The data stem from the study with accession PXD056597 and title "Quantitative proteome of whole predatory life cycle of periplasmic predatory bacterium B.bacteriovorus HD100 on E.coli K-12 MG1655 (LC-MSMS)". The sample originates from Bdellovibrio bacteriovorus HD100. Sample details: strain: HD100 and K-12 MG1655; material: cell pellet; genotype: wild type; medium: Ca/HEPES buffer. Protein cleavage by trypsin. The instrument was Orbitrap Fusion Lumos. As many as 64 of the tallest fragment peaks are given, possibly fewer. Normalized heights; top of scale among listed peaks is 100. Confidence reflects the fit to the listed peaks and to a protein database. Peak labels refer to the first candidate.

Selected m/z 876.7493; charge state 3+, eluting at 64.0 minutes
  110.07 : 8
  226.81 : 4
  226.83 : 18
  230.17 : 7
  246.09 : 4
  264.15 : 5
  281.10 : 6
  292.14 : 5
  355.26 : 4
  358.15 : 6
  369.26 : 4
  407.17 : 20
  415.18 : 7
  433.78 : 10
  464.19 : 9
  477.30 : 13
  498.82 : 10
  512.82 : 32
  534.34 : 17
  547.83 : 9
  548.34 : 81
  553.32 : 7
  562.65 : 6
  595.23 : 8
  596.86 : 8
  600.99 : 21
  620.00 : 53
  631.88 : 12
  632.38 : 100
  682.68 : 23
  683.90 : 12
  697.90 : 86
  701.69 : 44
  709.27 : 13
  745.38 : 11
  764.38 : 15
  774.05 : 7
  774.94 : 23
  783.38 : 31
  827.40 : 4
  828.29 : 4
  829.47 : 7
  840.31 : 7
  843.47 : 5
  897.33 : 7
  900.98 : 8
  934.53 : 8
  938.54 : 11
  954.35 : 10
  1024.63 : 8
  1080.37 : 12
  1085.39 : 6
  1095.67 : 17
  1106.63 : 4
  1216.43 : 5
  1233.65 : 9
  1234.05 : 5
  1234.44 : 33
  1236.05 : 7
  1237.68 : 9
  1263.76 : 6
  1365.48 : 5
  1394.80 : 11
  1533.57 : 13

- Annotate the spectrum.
  110.07 (imm(H)), 246.09 (internal GMG), 281.10 (y2), 292.14 (internal PGH), 369.26 (b1^2), 407.17 (internal PGHD), 433.78 (b2^2), 464.19 (internal PGHDG), 477.30 (b3^2), 512.82 (b4^2), 548.34 (b5^2), 595.23 (internal PGHDGM), 596.86 (b6^2), 632.38 (b7^2), 697.90 (b8^2), 774.94 (b10^2), 828.29 (y9), 843.47 (b11^2), 900.98 (b12^2), 1024.63 (b4), 1080.37 (y11), 1095.67 (b5), 1216.43 (y13-H2O), 1234.44 (y13), 1263.76 (b7), 1365.48 (y14), 1394.80 (b8), 1533.57 (y16)

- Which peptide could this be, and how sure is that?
  [+304.2071]-K[+304.2071]ESAAPAMPGHDGMGGMGGMM
Estimated confidence: 99%
Other candidates: nothing close